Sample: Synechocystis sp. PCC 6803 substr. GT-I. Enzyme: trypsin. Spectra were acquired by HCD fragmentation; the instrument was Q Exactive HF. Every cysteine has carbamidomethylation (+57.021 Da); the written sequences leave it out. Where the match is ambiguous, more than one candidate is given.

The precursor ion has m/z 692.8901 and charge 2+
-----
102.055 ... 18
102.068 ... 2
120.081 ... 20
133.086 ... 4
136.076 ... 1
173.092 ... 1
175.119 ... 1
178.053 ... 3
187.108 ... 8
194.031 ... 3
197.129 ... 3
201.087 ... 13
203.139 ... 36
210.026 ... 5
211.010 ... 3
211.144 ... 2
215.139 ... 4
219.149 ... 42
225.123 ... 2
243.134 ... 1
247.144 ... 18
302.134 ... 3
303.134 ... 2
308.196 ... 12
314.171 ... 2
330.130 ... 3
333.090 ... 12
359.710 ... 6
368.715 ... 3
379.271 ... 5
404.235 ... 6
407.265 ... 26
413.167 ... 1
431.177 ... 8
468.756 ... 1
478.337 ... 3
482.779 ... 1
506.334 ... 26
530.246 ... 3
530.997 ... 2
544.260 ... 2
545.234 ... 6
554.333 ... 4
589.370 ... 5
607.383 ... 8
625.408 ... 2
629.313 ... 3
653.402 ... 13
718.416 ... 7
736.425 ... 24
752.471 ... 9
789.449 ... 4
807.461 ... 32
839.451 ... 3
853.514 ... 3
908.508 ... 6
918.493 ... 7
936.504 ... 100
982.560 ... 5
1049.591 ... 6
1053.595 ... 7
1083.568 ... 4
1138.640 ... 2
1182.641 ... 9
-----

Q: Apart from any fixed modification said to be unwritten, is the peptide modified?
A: The answer is no.

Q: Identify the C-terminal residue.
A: Alanine, A.

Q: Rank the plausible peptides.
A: FVPPLVVTEAEIA, probability 99%

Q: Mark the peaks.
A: 102.055: imm. E, 120.081: imm. F, 203.139: y2, 219.149: a2, 247.144: b2, 302.134: int. TEA, 308.196: int. PPL, 314.171: y3-H2O, 330.130: int. EAE, 407.265: int. VPPL, 431.177: int. TEAE, 506.334: int. PPLVV, 554.333: b5, 607.383: int. PPLVVT, 625.408: a6, 653.402: b6, 752.471: b7, 853.514: b8, 982.560: b9, 1053.595: b10, 1138.640: y11, 1182.641: b11

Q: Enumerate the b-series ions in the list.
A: b2, b5, b6, b7, b8, b9, b10 and b11.